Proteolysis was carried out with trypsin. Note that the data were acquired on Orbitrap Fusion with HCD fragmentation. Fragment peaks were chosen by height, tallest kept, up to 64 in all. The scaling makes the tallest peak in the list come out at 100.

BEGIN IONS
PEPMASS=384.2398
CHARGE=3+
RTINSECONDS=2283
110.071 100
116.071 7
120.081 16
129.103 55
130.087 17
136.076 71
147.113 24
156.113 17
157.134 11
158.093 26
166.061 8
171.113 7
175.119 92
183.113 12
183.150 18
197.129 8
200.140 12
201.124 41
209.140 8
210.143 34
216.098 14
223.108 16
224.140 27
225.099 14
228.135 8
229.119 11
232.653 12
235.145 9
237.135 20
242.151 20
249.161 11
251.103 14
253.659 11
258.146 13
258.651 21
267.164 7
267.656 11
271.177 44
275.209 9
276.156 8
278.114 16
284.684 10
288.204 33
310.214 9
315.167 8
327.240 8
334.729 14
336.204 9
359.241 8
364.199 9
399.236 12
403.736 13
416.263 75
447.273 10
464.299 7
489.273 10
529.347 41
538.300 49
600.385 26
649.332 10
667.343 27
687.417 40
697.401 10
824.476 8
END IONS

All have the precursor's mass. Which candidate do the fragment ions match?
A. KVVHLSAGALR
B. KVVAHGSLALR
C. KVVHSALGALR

(C)

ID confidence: 0.99
Labelled peaks: 110.07 [immonium H] | 158.09 [y1-NH3] | 171.11 [int. LG] | 175.12 [y1] | 209.14 [int. VH-CO] | 224.14 [b4-NH3 2+] | 225.10 [int. HS] | 232.65 [b4 2+] | 237.14 [int. VH] | 242.15 [int. ALG] | 267.16 [b5-H2O 2+] | 267.66 [b5-NH3 2+] | 271.18 [y2-NH3] | 288.20 [y2] | 310.21 [b3-NH3] | 327.24 [b3] | 336.20 [int. VVH] | 359.24 [y3] | 399.24 [y4-NH3] | 403.74 [y8-H2O 2+] | 416.26 [y4] | 447.27 [b4-NH3] | 464.30 [b4] | 529.35 [y5] | 600.39 [y6] | 687.42 [y7] | 824.48 [y8]